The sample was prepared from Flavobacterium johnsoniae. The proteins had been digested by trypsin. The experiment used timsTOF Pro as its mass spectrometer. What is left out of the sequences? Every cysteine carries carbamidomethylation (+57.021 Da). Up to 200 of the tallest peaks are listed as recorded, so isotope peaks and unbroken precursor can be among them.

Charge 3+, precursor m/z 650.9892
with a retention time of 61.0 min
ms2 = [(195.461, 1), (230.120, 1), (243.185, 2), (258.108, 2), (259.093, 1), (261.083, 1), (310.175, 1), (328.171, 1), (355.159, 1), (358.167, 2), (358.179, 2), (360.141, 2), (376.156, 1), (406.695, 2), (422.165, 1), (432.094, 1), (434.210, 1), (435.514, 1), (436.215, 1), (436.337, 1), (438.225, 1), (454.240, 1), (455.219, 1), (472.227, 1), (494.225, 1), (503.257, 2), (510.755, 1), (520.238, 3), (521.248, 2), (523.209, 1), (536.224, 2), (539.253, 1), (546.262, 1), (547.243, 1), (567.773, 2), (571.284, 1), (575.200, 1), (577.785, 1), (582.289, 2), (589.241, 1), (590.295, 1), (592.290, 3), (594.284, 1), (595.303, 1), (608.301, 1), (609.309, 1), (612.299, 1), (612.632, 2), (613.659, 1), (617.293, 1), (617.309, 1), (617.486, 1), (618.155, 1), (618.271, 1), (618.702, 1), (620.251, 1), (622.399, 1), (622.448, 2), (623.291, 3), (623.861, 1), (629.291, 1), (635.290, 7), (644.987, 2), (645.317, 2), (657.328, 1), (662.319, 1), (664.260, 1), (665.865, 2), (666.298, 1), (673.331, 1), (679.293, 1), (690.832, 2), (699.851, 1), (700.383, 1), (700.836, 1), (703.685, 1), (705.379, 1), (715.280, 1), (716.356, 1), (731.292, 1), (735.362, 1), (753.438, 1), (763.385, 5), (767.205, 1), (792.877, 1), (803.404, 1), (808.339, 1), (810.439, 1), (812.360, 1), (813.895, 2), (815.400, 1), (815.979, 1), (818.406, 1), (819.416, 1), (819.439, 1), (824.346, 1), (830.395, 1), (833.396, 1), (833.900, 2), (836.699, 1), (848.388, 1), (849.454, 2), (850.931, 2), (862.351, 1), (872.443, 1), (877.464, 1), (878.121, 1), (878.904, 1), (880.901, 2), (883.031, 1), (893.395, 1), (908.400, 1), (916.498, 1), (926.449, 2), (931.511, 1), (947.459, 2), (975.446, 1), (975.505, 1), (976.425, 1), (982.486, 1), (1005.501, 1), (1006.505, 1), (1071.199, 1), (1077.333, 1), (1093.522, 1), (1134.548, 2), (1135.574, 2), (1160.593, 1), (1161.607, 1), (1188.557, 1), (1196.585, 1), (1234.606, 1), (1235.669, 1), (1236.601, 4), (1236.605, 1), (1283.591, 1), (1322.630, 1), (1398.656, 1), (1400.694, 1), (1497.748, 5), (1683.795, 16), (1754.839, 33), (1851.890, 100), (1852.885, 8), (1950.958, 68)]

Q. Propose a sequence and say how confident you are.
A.
  VPAGEVYTEEIKNSQMR (99%)

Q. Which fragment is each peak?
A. y16 1851.890; p 1950.958; y15 1754.839; y14 1683.795; y16 13C 1852.885; y5 635.290; y6 763.385; y12 1497.748; y9 1134.548; y16^2 926.449; y4 521.248; y14-NH3^2 833.900; p-H2O^3 644.987; y13^2 813.895; y8^2 503.257; internal TEE 360.141; y9^2 567.773; y11-H2O^2 690.832; p-H2O^3 13C 645.317; internal AGE 258.108; y5-NH3 618.271; y8 1005.501; y11^2 699.851; internal PAGE 355.159; b7 716.356; internal EE 259.093; internal PAGEVY 617.293; y14-H2O^2 833.396; b5-H2O 436.215; y8 13C 1006.505; y11 1398.656; y3 434.210; b11 1188.557

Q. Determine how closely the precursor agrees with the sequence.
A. That is an error of -3.0 ppm, since the calculated m/z is 650.9912.

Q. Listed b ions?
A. b7 and b11.